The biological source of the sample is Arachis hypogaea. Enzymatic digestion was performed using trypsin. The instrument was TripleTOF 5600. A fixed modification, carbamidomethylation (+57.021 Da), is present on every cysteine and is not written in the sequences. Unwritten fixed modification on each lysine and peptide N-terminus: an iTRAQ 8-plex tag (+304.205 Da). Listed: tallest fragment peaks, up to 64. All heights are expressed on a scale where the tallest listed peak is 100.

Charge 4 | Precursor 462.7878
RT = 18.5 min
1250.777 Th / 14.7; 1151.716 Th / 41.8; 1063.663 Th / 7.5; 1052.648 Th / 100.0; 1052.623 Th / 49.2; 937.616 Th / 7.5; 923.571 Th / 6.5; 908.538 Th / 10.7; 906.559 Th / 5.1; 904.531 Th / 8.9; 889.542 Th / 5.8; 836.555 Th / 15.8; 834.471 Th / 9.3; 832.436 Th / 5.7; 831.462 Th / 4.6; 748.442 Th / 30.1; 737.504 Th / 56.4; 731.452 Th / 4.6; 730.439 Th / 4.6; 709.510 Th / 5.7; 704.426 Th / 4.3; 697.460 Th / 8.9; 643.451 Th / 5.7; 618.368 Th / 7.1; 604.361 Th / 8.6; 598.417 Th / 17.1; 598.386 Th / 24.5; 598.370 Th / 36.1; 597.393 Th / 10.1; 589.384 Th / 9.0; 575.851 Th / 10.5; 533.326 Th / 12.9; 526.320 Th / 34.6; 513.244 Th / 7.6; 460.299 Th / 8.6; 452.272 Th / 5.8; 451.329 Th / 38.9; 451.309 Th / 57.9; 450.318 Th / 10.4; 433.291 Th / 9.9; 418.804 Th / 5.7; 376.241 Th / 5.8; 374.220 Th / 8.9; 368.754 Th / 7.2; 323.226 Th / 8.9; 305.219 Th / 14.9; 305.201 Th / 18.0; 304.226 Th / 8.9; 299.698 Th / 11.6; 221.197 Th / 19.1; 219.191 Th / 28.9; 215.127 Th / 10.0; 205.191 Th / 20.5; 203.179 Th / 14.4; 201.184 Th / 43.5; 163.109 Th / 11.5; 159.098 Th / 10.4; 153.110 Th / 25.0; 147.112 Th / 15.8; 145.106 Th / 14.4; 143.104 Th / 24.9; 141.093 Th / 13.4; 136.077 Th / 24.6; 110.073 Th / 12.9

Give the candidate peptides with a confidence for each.
KVTDVVFK
P(correct): 95%
Competing matches: none found

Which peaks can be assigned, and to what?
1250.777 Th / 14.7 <b6>; 1151.716 Th / 41.8 <b5>; 1063.663 Th / 7.5 <?>; 1052.648 Th / 100.0 <b4>; 1052.623 Th / 49.2 <?>; 937.616 Th / 7.5 <b3>; 923.571 Th / 6.5 <?>; 908.538 Th / 10.7 <?>; 906.559 Th / 5.1 <?>; 904.531 Th / 8.9 <?>; 889.542 Th / 5.8 <?>; 836.555 Th / 15.8 <?>; 834.471 Th / 9.3 <?>; 832.436 Th / 5.7 <?>; 831.462 Th / 4.6 <?>; 748.442 Th / 30.1 <?>; 737.504 Th / 56.4 <b1>; 731.452 Th / 4.6 <?>; 730.439 Th / 4.6 <?>; 709.510 Th / 5.7 <a1>; 704.426 Th / 4.3 <?>; 697.460 Th / 8.9 <y3>; 643.451 Th / 5.7 <?>; 618.368 Th / 7.1 <?>; 604.361 Th / 8.6 <?>; 598.417 Th / 17.1 <?>; 598.386 Th / 24.5 <y2>; 598.370 Th / 36.1 <?>; 597.393 Th / 10.1 <?>; 589.384 Th / 9.0 <?>; 575.851 Th / 10.5 <?>; 533.326 Th / 12.9 <?>; 526.320 Th / 34.6 <?>; 513.244 Th / 7.6 <?>; 460.299 Th / 8.6 <?>; 452.272 Th / 5.8 <?>; 451.329 Th / 38.9 <?>; 451.309 Th / 57.9 <y1>; 450.318 Th / 10.4 <?>; 433.291 Th / 9.9 <?>; 418.804 Th / 5.7 <?>; 376.241 Th / 5.8 <?>; 374.220 Th / 8.9 <?>; 368.754 Th / 7.2 <?>; 323.226 Th / 8.9 <?>; 305.219 Th / 14.9 <?>; 305.201 Th / 18.0 <?>; 304.226 Th / 8.9 <?>; 299.698 Th / 11.6 <y2++>; 221.197 Th / 19.1 <?>; 219.191 Th / 28.9 <?>; 215.127 Th / 10.0 <?>; 205.191 Th / 20.5 <?>; 203.179 Th / 14.4 <?>; 201.184 Th / 43.5 <?>; 163.109 Th / 11.5 <?>; 159.098 Th / 10.4 <?>; 153.110 Th / 25.0 <?>; 147.112 Th / 15.8 <?>; 145.106 Th / 14.4 <?>; 143.104 Th / 24.9 <?>; 141.093 Th / 13.4 <?>; 136.077 Th / 24.6 <?>; 110.073 Th / 12.9 <?>

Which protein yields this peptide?
ATP synthase subunit d, mitochondrial (Ahy_A09g041504, A0A444XT34), residues 7 to 14 (other genes whose proteins hold it: 1).